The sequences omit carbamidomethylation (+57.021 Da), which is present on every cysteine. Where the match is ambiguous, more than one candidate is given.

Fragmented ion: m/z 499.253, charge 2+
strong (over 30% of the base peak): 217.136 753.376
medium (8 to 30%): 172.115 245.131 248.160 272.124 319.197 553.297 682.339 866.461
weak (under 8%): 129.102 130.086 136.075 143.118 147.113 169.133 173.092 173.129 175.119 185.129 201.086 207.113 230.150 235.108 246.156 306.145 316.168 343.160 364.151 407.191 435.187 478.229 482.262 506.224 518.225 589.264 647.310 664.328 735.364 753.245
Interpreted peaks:
147.113: y1
248.160: y2
319.197: y3
482.262: y4
553.297: y5
682.339: y6
753.376: y7
866.461: y8
245.131: b2
316.168: b3
129.102: y1-H2O
130.086: y1-NH3
230.150: y2-H2O
664.328: y6-H2O
735.364: y7-H2O
217.136: a2
173.092: int AT
185.129: int IA
201.086: int AE
207.113: int AY-CO
235.108: int AY
272.124: int AEA
306.145: int AYA
364.151: int EAY
407.191: int AYAT
435.187: int AEAY
136.075: imm Y
Call: MIAEAYATK
Certainty: almost certain
Other possibilities: none
Elemental formula: C44H72N10O14S; Matched intensity: 84%; Protein match: Tetratricopeptide repeat protein 7B (Ttc7b, E9Q6P5); Residues the ladder does not order: none

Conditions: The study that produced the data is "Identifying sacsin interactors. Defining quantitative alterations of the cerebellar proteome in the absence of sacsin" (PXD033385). Species listed for the study: Homo sapiens and Mus musculus. Conditions of this sample: strain: C57BL/6; material: cerebellum; genotype: wild type; extract: whole tissue lysate (8 M urea); method: Orbitrap Exploris 480. Protease used: trypsin. Fragmentation was done with HCD.